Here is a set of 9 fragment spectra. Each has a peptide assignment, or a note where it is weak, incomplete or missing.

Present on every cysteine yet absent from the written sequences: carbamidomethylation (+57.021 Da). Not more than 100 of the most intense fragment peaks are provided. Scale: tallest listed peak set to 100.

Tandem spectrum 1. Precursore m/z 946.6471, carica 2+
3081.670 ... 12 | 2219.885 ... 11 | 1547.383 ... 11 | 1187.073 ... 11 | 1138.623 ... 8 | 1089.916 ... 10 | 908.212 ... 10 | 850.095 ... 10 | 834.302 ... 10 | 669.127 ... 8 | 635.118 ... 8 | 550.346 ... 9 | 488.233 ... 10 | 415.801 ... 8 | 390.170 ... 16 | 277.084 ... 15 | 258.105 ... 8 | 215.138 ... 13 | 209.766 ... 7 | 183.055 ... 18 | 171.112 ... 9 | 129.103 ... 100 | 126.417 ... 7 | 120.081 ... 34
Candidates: no confident match

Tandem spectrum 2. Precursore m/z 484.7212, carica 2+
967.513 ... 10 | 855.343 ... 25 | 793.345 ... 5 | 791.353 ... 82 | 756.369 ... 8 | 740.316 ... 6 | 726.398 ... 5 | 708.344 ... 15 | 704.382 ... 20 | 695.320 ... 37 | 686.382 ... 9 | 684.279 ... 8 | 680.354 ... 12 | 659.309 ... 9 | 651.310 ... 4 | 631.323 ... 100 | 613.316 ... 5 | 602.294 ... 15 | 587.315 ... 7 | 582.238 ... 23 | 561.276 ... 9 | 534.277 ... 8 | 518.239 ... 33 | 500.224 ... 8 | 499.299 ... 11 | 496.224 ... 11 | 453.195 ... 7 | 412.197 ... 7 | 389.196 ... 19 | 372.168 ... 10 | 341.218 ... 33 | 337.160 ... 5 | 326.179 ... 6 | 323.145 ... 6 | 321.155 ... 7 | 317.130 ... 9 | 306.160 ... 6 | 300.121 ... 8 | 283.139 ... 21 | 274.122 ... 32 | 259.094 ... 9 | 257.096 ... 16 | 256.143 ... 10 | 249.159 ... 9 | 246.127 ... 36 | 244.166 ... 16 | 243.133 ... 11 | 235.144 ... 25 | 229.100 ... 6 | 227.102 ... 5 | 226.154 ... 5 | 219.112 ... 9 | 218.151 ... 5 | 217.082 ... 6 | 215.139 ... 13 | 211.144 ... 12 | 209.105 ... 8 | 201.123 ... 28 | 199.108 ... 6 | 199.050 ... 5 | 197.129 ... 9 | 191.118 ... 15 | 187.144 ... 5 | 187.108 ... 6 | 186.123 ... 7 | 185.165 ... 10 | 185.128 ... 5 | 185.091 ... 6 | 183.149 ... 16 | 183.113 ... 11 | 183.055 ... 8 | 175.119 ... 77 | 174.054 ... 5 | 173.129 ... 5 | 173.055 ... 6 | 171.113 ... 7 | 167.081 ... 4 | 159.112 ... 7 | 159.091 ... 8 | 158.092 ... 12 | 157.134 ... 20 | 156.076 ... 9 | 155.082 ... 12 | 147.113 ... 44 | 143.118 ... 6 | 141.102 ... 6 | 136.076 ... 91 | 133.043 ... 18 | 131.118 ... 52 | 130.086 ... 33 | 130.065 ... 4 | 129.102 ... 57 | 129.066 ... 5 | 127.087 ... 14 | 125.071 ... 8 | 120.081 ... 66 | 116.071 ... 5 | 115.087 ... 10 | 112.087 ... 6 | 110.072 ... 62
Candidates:
1. ICLEM[Oxidation]MR	probable, 90%
2. ICLEMM[Oxidation]R	outside chance, 10%
The site of the modification is ambiguous.
Matched intensity: 30%; Bonds covered: 5 of 6; Order not shown by the fragments: I1-C2
Peak identities (top candidate): 175.119 [y1], 306.160 [y2], 453.195 [y3], 582.238 [y4], 695.320 [y5], 274.122 [b2], 158.092 [y1-NH3], 389.196 [y3-CH4SO], 518.239 [y4-CH4SO], 631.323 [y5-CH4SO], 791.353 [y6-CH4SO], 246.127 [a2], 112.087 [R-NH3 immonium], 133.043 [C(cam) immonium]

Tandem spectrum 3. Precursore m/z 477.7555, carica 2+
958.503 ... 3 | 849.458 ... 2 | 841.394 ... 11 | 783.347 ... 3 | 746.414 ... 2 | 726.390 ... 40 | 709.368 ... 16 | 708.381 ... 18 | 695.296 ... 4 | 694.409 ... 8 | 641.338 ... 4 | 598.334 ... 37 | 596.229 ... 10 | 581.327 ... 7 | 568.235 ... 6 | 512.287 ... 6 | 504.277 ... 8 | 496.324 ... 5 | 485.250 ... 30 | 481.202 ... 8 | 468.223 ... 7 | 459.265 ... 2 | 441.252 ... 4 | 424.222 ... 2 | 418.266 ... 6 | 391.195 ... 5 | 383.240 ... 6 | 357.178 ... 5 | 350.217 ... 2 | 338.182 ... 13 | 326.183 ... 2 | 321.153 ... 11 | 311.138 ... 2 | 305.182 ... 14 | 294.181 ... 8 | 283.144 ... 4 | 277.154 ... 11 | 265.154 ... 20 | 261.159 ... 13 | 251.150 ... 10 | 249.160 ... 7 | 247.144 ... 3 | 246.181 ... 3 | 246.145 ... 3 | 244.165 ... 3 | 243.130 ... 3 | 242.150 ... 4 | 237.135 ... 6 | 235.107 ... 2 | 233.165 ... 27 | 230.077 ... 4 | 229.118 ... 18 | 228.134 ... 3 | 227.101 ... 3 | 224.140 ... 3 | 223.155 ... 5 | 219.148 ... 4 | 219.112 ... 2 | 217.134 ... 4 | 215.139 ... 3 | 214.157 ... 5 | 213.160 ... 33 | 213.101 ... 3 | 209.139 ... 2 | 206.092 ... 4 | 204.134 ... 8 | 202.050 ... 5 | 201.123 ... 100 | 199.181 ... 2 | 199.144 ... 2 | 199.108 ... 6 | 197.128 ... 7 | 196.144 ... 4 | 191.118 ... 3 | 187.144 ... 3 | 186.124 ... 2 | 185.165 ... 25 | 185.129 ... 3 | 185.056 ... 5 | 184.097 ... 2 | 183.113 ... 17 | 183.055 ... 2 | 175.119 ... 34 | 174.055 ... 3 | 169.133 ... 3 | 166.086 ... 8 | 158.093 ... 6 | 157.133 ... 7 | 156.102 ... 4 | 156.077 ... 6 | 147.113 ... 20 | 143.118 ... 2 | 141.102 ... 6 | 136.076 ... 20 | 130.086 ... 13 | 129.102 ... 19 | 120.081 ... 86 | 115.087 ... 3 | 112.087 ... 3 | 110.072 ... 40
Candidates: no confident match

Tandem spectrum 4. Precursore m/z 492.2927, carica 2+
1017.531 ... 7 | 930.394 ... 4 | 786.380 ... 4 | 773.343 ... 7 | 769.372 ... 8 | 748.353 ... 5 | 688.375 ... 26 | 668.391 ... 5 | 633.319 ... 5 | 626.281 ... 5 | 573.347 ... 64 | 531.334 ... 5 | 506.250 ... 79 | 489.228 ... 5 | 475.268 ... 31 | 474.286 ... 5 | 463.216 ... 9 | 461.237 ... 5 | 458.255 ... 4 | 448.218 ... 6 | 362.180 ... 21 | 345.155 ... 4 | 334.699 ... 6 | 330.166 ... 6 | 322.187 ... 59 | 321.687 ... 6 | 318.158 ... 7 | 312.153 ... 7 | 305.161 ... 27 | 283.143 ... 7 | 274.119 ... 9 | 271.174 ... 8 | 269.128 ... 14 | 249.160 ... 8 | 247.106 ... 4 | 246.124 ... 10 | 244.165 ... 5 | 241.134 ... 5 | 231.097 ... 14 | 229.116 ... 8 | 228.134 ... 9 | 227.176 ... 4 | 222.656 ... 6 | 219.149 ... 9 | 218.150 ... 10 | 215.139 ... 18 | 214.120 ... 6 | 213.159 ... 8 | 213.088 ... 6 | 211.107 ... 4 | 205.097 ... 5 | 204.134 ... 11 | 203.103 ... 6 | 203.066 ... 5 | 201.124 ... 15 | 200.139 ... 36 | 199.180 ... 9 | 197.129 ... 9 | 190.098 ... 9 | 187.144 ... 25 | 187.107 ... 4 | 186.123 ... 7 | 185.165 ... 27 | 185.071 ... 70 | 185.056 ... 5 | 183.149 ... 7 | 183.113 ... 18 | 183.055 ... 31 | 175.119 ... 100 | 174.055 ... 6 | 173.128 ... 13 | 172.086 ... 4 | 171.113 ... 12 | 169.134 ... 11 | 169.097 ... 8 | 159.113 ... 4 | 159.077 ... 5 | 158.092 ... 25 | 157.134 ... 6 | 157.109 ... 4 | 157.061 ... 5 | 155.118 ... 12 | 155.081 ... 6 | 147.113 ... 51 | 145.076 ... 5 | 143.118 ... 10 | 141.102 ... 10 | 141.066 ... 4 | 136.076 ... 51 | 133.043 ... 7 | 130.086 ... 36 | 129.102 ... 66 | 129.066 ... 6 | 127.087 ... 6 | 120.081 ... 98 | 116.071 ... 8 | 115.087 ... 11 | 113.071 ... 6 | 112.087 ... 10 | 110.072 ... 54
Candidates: none found

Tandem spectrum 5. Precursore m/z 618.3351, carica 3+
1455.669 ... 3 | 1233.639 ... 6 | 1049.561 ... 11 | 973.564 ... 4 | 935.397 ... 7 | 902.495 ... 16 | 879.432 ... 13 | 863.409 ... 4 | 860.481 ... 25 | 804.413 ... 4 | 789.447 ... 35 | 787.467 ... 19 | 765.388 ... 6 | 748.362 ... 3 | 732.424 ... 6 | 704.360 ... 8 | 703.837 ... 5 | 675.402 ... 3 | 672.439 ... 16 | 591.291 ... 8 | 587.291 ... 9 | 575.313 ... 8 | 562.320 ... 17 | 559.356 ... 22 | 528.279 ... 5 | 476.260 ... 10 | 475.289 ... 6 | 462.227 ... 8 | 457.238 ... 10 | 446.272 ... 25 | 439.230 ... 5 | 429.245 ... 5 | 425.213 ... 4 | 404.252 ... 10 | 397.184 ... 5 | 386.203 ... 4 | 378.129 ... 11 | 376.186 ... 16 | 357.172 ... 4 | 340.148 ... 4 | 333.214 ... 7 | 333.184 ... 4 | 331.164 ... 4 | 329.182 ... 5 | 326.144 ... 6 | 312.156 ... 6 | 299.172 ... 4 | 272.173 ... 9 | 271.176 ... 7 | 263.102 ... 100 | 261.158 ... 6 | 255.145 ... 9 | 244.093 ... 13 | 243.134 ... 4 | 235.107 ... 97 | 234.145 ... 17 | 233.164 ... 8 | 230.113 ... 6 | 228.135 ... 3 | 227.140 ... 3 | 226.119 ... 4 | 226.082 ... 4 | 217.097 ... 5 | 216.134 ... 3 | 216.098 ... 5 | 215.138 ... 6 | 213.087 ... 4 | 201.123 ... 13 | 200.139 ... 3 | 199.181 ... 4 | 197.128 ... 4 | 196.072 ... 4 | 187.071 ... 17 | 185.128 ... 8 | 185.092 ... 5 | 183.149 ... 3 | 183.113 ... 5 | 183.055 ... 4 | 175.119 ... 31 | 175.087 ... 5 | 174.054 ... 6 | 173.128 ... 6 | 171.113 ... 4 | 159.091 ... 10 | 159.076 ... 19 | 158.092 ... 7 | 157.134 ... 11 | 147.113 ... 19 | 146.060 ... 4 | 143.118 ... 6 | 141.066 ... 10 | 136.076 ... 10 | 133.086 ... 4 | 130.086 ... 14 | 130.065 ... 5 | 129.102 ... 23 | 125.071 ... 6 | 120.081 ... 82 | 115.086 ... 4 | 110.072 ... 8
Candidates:
1. KEAGAGEVHIRVVASSDK	uncertain, 50%
Peak identities: 147.113 [y1], 175.087 [y3++], 329.182 [b3], 386.203 [b4], 457.238 [b5], 879.432 [b9], 129.102 [y1-H2O], 130.086 [y1-NH3], 331.164 [y3-H2O], 312.156 [b3-NH3], 185.092 [b4-NH3++], 439.230 [b5-H2O], 429.245 [a5], 110.072 [H immonium]

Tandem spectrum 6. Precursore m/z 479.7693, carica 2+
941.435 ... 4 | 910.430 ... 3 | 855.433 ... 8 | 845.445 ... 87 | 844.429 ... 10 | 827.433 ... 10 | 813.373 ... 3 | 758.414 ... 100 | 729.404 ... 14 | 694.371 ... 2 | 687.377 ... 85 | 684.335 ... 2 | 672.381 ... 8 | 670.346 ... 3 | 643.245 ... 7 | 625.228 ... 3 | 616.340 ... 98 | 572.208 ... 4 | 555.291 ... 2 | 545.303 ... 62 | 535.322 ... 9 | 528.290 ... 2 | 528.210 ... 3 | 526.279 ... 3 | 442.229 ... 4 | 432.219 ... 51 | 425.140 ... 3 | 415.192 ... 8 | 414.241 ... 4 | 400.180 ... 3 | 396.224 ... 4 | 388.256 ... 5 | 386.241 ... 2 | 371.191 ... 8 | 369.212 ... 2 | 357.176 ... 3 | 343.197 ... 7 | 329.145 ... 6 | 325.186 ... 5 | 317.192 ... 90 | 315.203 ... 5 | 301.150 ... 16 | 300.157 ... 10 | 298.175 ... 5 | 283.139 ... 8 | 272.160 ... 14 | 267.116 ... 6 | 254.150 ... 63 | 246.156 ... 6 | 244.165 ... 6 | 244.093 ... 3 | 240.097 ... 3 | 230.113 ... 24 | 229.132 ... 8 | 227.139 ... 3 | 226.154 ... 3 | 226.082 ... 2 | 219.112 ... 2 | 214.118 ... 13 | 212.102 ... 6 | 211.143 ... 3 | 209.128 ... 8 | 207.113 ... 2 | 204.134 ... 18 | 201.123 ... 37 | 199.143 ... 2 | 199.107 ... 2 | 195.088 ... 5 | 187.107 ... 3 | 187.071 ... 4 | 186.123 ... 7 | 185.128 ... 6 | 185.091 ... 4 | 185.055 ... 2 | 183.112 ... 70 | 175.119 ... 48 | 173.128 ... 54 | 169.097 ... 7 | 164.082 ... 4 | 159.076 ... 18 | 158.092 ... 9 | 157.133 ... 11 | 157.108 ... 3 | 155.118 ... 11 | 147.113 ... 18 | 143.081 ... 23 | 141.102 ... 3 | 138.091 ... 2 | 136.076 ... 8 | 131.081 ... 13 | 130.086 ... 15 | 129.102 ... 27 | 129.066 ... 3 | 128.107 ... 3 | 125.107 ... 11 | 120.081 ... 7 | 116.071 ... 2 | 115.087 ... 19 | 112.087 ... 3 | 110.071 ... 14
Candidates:
1. ALSAADLAAR	uncertain, 60%
2. ALSAALDAAR	outside chance, 35%
Two adjacent residues could be the other way round.
Peak identities (top candidate): 175.119 [y1], 246.156 [y2], 317.192 [y3], 545.303 [y5], 616.340 [y6], 687.377 [y7], 185.128 [b2], 272.160 [b3], 343.197 [b4], 157.108 [y1-H2O], 158.092 [y1-NH3], 229.132 [y2-NH3], 300.157 [y6-NH3++], 670.346 [y7-NH3], 254.150 [b3-H2O], 325.186 [b4-H2O], 396.224 [b5-H2O], 157.133 [a2], 244.165 [a3], 315.203 [a4], 212.102 [int(SAA-H2O)], 230.113 [int(SAA)], 371.191 [int(AADL)], 112.087 [R-NH3 immonium]

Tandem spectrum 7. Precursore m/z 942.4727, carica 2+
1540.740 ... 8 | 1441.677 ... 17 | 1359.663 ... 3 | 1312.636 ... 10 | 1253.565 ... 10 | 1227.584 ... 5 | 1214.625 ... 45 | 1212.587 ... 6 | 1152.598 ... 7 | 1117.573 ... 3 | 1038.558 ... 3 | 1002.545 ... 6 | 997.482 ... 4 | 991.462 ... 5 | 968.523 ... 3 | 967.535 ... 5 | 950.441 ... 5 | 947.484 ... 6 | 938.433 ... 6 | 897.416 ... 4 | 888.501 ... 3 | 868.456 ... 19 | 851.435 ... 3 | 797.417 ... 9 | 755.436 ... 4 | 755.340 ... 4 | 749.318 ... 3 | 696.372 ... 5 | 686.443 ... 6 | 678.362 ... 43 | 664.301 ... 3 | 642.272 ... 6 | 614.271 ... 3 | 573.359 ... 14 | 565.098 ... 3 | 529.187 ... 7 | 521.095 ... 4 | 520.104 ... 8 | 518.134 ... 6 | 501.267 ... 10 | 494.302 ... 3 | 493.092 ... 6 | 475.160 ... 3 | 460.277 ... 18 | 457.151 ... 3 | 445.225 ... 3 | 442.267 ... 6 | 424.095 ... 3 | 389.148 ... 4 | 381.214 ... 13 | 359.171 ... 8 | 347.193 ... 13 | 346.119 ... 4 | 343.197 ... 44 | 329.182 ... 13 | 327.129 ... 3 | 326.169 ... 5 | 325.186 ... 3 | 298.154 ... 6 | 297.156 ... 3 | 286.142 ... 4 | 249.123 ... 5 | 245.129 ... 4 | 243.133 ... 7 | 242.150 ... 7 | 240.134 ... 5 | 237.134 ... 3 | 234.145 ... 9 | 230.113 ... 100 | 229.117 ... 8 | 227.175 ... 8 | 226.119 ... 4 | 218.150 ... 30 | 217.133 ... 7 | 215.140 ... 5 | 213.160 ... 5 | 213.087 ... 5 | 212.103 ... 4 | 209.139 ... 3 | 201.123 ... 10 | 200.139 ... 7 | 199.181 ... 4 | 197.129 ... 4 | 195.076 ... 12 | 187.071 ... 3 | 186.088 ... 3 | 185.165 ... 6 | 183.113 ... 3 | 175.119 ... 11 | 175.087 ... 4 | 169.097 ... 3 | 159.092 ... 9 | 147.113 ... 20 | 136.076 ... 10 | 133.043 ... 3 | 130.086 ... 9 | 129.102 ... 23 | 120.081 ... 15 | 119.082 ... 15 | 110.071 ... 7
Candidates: unknown

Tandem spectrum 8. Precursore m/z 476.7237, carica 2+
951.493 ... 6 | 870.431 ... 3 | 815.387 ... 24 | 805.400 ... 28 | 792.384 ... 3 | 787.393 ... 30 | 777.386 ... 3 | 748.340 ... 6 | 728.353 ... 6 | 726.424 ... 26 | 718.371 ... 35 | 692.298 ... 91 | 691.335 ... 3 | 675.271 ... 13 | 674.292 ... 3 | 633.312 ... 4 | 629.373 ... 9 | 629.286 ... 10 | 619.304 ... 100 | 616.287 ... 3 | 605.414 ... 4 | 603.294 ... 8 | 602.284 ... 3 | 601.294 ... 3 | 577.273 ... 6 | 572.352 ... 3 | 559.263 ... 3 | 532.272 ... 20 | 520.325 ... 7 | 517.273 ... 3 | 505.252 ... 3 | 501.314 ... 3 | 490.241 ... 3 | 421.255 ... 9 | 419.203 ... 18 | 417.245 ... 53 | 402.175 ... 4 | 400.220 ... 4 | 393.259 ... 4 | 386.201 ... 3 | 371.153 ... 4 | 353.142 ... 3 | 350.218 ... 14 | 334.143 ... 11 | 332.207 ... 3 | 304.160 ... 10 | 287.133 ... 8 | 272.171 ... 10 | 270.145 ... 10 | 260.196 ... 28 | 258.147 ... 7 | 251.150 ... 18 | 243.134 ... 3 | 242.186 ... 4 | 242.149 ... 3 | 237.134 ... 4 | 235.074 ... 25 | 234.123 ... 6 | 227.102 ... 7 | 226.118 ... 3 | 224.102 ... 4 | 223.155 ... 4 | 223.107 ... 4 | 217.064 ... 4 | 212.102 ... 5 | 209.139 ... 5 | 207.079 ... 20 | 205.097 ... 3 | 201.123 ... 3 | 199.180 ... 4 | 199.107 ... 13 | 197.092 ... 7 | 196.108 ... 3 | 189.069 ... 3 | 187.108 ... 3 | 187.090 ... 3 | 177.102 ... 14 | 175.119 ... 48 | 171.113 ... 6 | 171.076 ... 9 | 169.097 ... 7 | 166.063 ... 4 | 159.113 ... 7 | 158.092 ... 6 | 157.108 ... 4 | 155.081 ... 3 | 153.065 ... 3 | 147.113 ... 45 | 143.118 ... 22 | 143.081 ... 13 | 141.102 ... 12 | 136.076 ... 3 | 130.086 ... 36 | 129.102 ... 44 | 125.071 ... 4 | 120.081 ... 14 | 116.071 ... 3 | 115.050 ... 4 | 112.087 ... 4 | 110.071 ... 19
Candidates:
1. M[Oxidation]SVSDLER	probable, 90%
2. M[Oxidation]SVSEVER	outside chance, 5%
More than one sequence is compatible with the scan.
Matched intensity: 37%; Bonds covered: 7 of 7; Order not shown by the fragments: none
Peak identities (top candidate): 175.119 [y1], 304.160 [y2], 417.245 [y3], 532.272 [y4], 619.304 [y5], 718.371 [y6], 805.400 [y7], 235.074 [b2], 334.143 [b3], 157.108 [y1-H2O], 158.092 [y1-NH3], 287.133 [y2-NH3], 400.220 [y3-NH3], 601.294 [y5-H2O], 787.393 [y7-H2O], 171.076 [b2-CH4SO], 217.064 [b2-H2O], 270.145 [b3-CH4SO], 207.079 [a2], 112.087 [R-NH3 immonium]

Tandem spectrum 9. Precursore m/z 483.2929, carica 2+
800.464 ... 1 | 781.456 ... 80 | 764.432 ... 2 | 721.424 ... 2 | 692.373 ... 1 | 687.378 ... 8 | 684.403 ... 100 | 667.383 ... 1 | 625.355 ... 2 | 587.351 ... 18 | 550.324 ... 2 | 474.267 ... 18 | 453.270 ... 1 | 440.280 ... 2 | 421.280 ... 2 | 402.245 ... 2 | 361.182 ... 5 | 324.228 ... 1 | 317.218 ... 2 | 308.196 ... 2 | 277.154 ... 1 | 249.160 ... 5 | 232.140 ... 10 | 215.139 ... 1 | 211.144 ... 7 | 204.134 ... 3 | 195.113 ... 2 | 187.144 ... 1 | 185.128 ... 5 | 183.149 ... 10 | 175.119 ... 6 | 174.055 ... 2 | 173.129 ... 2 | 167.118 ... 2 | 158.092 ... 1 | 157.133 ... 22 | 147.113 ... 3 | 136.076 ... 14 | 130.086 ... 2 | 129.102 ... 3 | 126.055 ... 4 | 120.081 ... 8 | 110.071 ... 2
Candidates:
1. AIPPLLEGR	secure, 98%
Matched intensity: 81%; Bonds covered: 7 of 8; Order not shown by the fragments: A1-I2
Peak identities: 175.119 [y1], 232.140 [y2], 361.182 [y3], 474.267 [y4], 587.351 [y5], 684.403 [y6], 781.456 [y7], 185.128 [b2], 158.092 [y1-NH3], 667.383 [y6-NH3], 764.432 [y7-NH3], 167.118 [b2-H2O], 157.133 [a2], 183.149 [int(IP-CO)], 195.113 [int(PP)], 211.144 [int(IP)], 308.196 [int(IPP)], 324.228 [int(PLL)], 421.280 [int(IPPL)], 453.270 [int(PLLE)], 550.324 [int(PPLLE)]

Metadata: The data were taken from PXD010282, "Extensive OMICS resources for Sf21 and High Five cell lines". Species in the dataset: Spodoptera frugiperda and Trichoplusia ni. Protease: trypsin. Where isotope peaks gave a fragment's charge, it was converted to its singly charged m/z.